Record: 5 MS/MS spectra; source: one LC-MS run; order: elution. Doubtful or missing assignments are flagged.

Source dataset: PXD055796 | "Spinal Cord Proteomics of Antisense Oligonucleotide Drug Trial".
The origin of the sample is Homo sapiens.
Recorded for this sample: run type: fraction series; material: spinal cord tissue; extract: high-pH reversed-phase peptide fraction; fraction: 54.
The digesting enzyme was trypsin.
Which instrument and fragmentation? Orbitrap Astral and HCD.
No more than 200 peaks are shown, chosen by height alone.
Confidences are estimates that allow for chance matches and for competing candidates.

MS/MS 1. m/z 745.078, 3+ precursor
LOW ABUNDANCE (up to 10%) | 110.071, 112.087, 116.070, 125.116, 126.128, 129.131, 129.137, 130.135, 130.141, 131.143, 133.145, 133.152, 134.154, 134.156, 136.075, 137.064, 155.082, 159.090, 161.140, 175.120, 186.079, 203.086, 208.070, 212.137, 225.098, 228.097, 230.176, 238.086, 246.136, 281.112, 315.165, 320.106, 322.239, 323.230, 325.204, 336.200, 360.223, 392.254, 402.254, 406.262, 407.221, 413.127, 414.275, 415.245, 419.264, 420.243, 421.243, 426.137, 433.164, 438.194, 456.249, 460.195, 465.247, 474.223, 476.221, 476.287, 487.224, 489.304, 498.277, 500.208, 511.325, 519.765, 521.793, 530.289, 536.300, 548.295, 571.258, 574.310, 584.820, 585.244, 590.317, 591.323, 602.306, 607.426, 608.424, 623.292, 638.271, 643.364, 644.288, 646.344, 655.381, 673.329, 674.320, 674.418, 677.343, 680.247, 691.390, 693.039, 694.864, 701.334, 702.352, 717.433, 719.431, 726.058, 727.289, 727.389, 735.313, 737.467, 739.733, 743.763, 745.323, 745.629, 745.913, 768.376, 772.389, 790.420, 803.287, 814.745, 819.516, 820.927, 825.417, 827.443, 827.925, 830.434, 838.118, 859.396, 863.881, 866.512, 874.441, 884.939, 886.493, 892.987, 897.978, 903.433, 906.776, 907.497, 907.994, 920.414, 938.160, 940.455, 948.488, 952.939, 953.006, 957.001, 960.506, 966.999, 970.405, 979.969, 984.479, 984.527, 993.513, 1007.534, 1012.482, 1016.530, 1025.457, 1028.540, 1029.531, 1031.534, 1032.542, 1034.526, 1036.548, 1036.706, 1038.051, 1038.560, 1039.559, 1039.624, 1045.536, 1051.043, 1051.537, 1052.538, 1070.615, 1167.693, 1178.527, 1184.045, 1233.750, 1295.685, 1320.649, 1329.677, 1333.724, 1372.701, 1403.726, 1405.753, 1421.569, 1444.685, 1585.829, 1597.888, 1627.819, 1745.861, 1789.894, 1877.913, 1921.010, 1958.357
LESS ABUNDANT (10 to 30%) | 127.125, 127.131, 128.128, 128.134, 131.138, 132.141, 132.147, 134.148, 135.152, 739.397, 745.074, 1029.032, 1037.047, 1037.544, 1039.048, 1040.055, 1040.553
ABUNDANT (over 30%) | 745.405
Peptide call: (+304.21)-DGPVRPQNAEEEK(+304.21)R - fairly confident, 90%
Monoisotopic mass: 2232.2108 Da
Explained intensity: 34%
Organism: Homo sapiens
Peak annotations: 112.087 imm R-NH3 | 126.128 reporter ion | 127.125 reporter ion | 127.131 reporter ion | 128.128 reporter ion | 128.134 reporter ion | 129.131 reporter ion | 129.137 reporter ion | 130.135 reporter ion | 130.141 reporter ion | 131.138 reporter ion | 131.143 reporter ion | 132.141 reporter ion | 132.147 reporter ion | 133.145 reporter ion | 133.152 reporter ion | 134.148 reporter ion | 134.154 reporter ion | 134.156 reporter ion | 135.152 reporter ion | 175.120 y1 | 360.223 y3-NH3++ | 415.245 b5++ | 420.243 b1 | 421.243 b1 isotope | 574.310 b3 | 584.820 b8++ | 590.317 y7++ | 607.426 y2 | 608.424 y2 isotope | 655.381 b4-H2O | 719.431 y3-NH3 | 739.397 prec-NH3+++ | 739.733 prec-NH3+++ isotope | 745.074 prec+++ | 907.497 y13++ | 907.994 y13++ isotope

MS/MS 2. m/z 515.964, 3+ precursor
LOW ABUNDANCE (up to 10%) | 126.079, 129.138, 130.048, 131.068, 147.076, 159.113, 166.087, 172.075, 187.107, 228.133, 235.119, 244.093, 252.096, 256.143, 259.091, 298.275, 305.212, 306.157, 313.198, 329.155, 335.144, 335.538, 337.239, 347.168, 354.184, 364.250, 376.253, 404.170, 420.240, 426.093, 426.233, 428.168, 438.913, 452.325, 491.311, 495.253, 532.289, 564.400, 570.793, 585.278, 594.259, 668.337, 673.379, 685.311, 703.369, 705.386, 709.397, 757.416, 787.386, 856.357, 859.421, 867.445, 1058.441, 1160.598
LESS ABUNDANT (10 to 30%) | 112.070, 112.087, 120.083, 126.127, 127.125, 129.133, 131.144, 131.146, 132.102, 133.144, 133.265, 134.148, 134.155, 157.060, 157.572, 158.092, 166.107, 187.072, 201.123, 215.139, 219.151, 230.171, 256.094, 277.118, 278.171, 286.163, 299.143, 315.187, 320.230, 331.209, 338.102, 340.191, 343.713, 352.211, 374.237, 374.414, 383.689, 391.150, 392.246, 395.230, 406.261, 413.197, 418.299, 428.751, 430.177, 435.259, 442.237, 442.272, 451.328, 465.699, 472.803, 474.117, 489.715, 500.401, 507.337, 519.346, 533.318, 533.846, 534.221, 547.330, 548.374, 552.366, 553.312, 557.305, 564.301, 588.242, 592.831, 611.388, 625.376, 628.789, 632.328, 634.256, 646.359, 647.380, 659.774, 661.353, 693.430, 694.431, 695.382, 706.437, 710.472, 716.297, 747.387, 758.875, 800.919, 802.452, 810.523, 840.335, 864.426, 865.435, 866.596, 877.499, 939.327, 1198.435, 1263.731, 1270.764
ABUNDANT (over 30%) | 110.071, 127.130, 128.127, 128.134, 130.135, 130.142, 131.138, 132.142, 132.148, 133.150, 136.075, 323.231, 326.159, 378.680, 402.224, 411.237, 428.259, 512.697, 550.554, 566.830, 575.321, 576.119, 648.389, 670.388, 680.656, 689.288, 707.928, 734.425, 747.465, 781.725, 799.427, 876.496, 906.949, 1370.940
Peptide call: (+304.21)-TLEVEIEPGVR - confident, 99%
Monoisotopic mass: 1544.8735 Da
Explained intensity: 32%
Organism: Homo sapiens
Peak annotations: 112.087 imm R-NH3 | 126.127 reporter ion | 127.125 reporter ion | 127.130 reporter ion | 128.127 reporter ion | 128.134 reporter ion | 129.133 reporter ion | 129.138 reporter ion | 130.135 reporter ion | 130.142 reporter ion | 131.138 reporter ion | 131.144 reporter ion | 131.146 reporter ion | 132.142 reporter ion | 132.148 reporter ion | 133.144 reporter ion | 133.150 reporter ion | 134.148 reporter ion | 134.155 reporter ion | 158.092 y1-NH3 | 166.107 y3++ | 305.212 tag ion | 313.198 y3-H2O | 331.209 y3 | 406.261 b1 | 411.237 y4-NH3 | 428.259 y4 | 519.346 b2 | 557.305 y5 | 648.389 b3 | 670.388 y6 | 747.465 b4 | 799.427 y7 | 876.496 b5 | 877.499 b5 isotope

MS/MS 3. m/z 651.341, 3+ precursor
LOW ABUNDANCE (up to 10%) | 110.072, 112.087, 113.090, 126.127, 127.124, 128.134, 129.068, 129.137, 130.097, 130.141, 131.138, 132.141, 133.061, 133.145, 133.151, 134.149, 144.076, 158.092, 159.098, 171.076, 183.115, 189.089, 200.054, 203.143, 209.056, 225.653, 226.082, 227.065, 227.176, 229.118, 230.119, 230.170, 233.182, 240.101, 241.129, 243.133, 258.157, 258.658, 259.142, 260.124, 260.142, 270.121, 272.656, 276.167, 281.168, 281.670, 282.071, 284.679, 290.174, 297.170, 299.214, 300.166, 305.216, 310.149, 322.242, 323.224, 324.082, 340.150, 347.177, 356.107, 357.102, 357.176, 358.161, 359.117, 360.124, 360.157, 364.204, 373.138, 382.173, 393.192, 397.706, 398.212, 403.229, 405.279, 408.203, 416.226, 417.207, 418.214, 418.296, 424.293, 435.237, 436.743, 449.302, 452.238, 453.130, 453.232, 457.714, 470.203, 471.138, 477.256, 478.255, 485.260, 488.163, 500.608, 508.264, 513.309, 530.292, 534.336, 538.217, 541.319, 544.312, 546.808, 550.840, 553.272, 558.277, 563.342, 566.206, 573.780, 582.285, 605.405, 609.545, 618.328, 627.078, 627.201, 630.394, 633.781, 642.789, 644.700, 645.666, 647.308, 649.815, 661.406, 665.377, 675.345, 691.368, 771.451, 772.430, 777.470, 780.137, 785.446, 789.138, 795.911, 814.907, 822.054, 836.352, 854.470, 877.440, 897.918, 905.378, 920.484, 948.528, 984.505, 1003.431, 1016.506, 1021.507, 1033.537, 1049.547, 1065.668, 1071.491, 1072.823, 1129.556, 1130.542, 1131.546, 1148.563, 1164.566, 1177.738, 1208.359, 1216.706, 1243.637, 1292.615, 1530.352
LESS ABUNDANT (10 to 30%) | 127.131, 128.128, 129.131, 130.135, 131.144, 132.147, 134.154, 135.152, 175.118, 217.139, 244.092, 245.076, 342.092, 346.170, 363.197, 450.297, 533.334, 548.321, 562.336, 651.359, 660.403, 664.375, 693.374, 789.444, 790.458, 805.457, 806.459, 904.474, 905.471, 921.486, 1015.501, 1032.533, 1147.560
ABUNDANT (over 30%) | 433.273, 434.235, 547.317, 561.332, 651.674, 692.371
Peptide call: (+304.21)-QQMLDQDELLASTR - confident, 99%
Monoisotopic mass: 1951.0005 Da
Explained intensity: 66%
Organism: Homo sapiens
Peak annotations: 112.087 imm R-NH3 | 126.127 reporter ion | 127.124 reporter ion | 127.131 reporter ion | 128.128 reporter ion | 128.134 reporter ion | 129.131 reporter ion | 129.137 reporter ion | 130.135 reporter ion | 130.141 reporter ion | 131.138 reporter ion | 131.144 reporter ion | 132.141 reporter ion | 132.147 reporter ion | 133.145 reporter ion | 133.151 reporter ion | 134.149 reporter ion | 134.154 reporter ion | 135.152 reporter ion | 158.092 y1-NH3 | 175.118 y1 | 227.065 internal DE-H2O | 227.176 internal LL | 229.118 internal LD | 243.133 internal EL | 244.092 internal DQ | 245.076 internal DE | 258.157 y2-H2O | 259.142 y2-NH3 | 260.124 internal AST | 276.167 y2 | 305.216 tag ion | 340.150 internal DEL-H2O | 346.170 y3-NH3 | 347.177 y3-NH3 isotope | 357.176 internal LDQ | 358.161 internal DEL | 359.117 internal DQD | 360.157 internal MLD | 363.197 y3 | 364.204 y3 isotope | 373.138 internal QDE | 405.279 a1 | 416.226 y4-H2O | 417.207 y4-NH3 | 418.214 y4-NH3 isotope | 433.273 b1 | 434.235 y4 | 435.237 y4 isotope | 488.163 internal DQDE | 530.292 y5-NH3 | 533.334 a2 | 534.336 a2 isotope | 547.317 y5 | 548.321 y5 isotope | 561.332 b2 | 562.336 b2 isotope | 563.342 b2 2nd isotope | 645.666 prec-NH3+++ | 660.403 y6 | 661.406 y6 isotope | 664.375 a3 | 665.377 a3 isotope | 675.345 b3-NH3 | 692.371 b3 | 693.374 b3 isotope | 789.444 y7 | 805.457 b4 | 806.459 b4 isotope | 904.474 y8 | 905.471 y8 isotope | 920.484 b5 | 1015.501 y9-NH3 | 1016.506 y9-NH3 isotope | 1032.533 y9 | 1033.537 y9 isotope | 1129.556 y10-H2O | 1130.542 y10-NH3 | 1131.546 y10-NH3 isotope | 1147.560 y10 | 1148.563 y10 isotope | 1292.615 b8

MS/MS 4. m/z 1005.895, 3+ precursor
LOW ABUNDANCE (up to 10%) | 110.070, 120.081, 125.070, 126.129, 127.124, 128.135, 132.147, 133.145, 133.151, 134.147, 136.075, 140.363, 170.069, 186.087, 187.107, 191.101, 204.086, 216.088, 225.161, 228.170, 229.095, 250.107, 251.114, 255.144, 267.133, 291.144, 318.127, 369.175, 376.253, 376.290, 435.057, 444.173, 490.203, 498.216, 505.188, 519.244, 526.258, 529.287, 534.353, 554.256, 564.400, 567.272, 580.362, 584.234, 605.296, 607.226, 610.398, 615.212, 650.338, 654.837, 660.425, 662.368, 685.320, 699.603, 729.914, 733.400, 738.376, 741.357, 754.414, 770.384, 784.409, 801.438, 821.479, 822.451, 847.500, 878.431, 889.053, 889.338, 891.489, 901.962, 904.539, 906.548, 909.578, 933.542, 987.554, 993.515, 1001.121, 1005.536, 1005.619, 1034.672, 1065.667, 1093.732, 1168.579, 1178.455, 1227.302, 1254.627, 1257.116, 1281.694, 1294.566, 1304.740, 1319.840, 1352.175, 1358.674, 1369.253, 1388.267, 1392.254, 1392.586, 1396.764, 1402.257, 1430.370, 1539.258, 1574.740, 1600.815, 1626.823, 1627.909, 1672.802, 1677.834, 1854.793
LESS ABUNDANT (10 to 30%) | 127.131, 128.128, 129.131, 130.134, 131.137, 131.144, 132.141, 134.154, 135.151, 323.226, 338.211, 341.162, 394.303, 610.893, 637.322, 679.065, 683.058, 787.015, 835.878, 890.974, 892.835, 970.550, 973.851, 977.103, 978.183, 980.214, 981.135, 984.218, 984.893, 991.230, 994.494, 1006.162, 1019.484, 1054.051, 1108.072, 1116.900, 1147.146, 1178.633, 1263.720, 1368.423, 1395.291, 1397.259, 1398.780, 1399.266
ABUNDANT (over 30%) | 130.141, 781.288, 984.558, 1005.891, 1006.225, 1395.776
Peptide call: (+304.21)-K(+304.21)GDVVIVLTGWRPGSGFTNTM(+15.99)R - tentative, 60%
Peak annotations: 120.081 imm F | 126.129 reporter ion | 127.124 reporter ion | 127.131 reporter ion | 128.128 reporter ion | 128.135 reporter ion | 129.131 reporter ion | 130.134 reporter ion | 130.141 reporter ion | 131.137 reporter ion | 131.144 reporter ion | 132.141 reporter ion | 132.147 reporter ion | 133.145 reporter ion | 133.151 reporter ion | 134.147 reporter ion | 134.154 reporter ion | 135.151 reporter ion | 610.893 b6++ | 660.425 b7++ | 889.053 b11++ | 984.558 prec-CH4SO+++ | 984.893 prec-CH4SO+++ isotope | 1005.891 prec+++ | 1006.225 prec+++ isotope | 1019.484 y10-CH4SO | 1054.051 y19++ | 1319.840 b7

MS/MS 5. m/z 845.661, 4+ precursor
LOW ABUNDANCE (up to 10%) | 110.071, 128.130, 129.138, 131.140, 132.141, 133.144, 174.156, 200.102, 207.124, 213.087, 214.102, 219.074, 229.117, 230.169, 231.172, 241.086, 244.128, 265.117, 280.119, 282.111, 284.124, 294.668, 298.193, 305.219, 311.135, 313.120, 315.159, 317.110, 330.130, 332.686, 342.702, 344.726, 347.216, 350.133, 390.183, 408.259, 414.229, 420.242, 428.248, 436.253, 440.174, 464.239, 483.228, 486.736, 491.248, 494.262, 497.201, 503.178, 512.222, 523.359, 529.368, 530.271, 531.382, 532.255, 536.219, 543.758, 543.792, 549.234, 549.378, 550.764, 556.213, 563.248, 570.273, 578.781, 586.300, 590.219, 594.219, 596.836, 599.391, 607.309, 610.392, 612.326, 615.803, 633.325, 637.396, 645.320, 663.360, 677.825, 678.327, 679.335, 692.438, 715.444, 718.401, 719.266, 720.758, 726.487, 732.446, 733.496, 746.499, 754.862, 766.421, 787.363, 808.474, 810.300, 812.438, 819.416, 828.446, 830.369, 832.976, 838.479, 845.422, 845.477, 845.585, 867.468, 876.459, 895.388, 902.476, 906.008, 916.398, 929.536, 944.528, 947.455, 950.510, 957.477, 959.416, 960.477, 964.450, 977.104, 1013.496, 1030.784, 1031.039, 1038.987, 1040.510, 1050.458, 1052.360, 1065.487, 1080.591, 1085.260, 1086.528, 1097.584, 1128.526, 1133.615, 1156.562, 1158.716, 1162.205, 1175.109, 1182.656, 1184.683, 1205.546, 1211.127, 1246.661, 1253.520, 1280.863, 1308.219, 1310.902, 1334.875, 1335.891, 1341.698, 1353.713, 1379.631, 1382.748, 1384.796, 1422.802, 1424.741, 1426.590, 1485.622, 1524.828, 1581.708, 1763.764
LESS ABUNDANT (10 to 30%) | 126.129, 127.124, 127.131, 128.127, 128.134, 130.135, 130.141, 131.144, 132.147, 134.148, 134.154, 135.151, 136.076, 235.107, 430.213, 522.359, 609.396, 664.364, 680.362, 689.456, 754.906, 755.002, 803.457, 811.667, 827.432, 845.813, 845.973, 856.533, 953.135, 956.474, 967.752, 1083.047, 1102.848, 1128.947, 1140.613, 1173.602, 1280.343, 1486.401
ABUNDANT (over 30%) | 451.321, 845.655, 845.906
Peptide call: (+304.21)-MVEYEEAQAYADDNSLLFM(+15.99)ETSAK(+304.21) - fairly confident, 90%
Monoisotopic mass: 3378.6133 Da
Explained intensity: 26%
Organism: Homo sapiens
Peak annotations: 126.129 reporter ion | 127.124 reporter ion | 127.131 reporter ion | 128.127 reporter ion | 128.130 reporter ion | 128.134 reporter ion | 129.138 reporter ion | 130.135 reporter ion | 130.141 reporter ion | 131.140 reporter ion | 131.144 reporter ion | 132.141 reporter ion | 132.147 reporter ion | 133.144 reporter ion | 134.148 reporter ion | 134.154 reporter ion | 135.151 reporter ion | 136.076 imm Y | 347.216 y4-NH3++ | 408.259 a1 | 420.242 y5++ | 436.253 b1 | 451.321 y1 | 522.359 y2 | 523.359 y2 isotope | 609.396 y3 | 664.364 b3 | 692.438 y4-H2O | 827.432 b4 | 956.474 b5 | 957.477 b5 isotope | 1156.562 b7 | 1246.661 y8